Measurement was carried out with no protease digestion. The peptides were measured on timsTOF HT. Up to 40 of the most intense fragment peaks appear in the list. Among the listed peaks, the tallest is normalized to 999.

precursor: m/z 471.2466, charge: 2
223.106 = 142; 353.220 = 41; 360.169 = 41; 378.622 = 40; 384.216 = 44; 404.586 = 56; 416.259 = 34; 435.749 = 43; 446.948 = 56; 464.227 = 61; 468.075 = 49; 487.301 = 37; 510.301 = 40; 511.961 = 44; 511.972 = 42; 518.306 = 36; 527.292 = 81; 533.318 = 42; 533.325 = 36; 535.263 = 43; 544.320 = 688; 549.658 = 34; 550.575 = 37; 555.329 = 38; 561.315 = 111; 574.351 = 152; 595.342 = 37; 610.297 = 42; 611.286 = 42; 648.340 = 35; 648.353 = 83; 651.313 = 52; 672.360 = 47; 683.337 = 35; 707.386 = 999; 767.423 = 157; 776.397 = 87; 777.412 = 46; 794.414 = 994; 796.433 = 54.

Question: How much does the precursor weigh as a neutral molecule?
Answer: Neutral mass: 940.479 Da; formula: (m/z − 1.00728) × 2.

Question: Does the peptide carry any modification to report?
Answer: No modifications to list.

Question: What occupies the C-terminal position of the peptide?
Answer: Glutamine, Q.

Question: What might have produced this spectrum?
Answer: FSYGRALQ (99%)

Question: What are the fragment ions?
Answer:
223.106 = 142 [unknown]; 353.220 = 41 [unknown]; 360.169 = 41 [unknown]; 378.622 = 40 [unknown]; 384.216 = 44 [unknown]; 404.586 = 56 [unknown]; 416.259 = 34 [unknown]; 435.749 = 43 [unknown]; 446.948 = 56 [unknown]; 464.227 = 61 [int(SYGR)]; 468.075 = 49 [unknown]; 487.301 = 37 [y(4)]; 510.301 = 40 [unknown]; 511.961 = 44 [unknown]; 511.972 = 42 [unknown]; 518.306 = 36 [unknown]; 527.292 = 81 [y(5)-NH3]; 533.318 = 42 [unknown]; 533.325 = 36 [unknown]; 535.263 = 43 [unknown]; 544.320 = 688 [y(5)]; 549.658 = 34 [unknown]; 550.575 = 37 [unknown]; 555.329 = 38 [unknown]; 561.315 = 111 [unknown]; 574.351 = 152 [unknown]; 595.342 = 37 [unknown]; 610.297 = 42 [unknown]; 611.286 = 42 [b(5)]; 648.340 = 35 [unknown]; 648.353 = 83 [unknown]; 651.313 = 52 [unknown]; 672.360 = 47 [unknown]; 683.337 = 35 [unknown]; 707.386 = 999 [y(6)]; 767.423 = 157 [unknown]; 776.397 = 87 [y(7)-H2O]; 777.412 = 46 [b(7)-H2O]; 794.414 = 994 [y(7)]; 796.433 = 54 [unknown].

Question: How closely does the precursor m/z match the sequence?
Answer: The theoretical value, m/z 471.2456, yields a relative error of +2.1 ppm.

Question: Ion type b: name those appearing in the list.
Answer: b5.

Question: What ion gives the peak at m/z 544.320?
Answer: The identity of the m/z 544.320 peak is y(5): the last 5 residues (GRALQ), charge 1+.